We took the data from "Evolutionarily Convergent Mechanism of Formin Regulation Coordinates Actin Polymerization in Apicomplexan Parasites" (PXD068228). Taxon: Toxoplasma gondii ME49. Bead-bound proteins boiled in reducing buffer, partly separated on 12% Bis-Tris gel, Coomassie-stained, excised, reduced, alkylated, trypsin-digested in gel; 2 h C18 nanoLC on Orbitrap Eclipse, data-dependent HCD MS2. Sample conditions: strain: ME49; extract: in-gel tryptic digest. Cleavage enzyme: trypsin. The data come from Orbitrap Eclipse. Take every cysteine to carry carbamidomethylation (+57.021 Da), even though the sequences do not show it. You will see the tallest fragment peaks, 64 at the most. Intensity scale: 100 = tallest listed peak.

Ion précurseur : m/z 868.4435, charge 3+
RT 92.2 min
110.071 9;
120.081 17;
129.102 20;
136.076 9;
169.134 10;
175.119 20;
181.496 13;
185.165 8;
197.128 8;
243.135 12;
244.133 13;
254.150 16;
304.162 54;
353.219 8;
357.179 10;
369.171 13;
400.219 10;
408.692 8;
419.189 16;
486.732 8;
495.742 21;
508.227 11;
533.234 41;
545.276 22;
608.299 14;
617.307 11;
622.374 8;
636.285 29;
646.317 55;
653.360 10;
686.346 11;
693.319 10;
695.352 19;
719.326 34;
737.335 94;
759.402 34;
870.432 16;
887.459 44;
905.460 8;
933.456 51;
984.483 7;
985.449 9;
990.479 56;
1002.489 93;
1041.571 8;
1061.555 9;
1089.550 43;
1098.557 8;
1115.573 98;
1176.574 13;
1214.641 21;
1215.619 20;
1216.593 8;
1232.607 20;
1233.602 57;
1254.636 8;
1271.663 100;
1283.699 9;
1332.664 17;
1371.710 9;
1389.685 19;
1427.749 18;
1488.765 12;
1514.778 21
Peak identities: y1 +R = 175.119, y2 +E = 304.162, y3 +D = 419.189, y4 +N = 533.234, y5 +L = 646.317, y6 +I = 759.402, y7 +Q = 887.459, y8 +D = 1002.489, y9 +I = 1115.573, y10 +V = 1214.641, y11 +G = 1271.663, y13 +GV = 1427.749, y14 +S = 1514.778, b5 = 508.227, b6 +Q = 636.285, b7 +T = 737.335, b7++ = 369.171, b9 +PV = 933.456, b10 +G = 990.479, b10++ = 495.742, b11 +V = 1089.550, b11++ = 545.276, b12 +S = 1176.574, b13 +G = 1233.602, b13++ = 617.307, b14 +V = 1332.664, b15 +G = 1389.685, b15++ = 695.352, b16 +V = 1488.765, y7-NH3 = 870.432, y8-H2O = 984.483, y9-NH3 = 1098.557, y11-NH3 = 1254.636, b7-H2O = 719.326, b8-H2O++ = 408.692, b10-H2O++ = 486.732, b13-H2O++ = 608.299, b15-H2O++ = 686.346, a9 = 905.460, a11 = 1061.555, int PV-CO = 169.134, int PV = 197.128, int PVG = 254.150, int PVGV = 353.219, int IDQ = 357.179, immonium H = 110.071
Matches:
#1 HGGQQQTPVGVSGVGVIDQILNDER: very high
Chemical formula: C109H179N35O39
Precursor error: -0.5 ppm
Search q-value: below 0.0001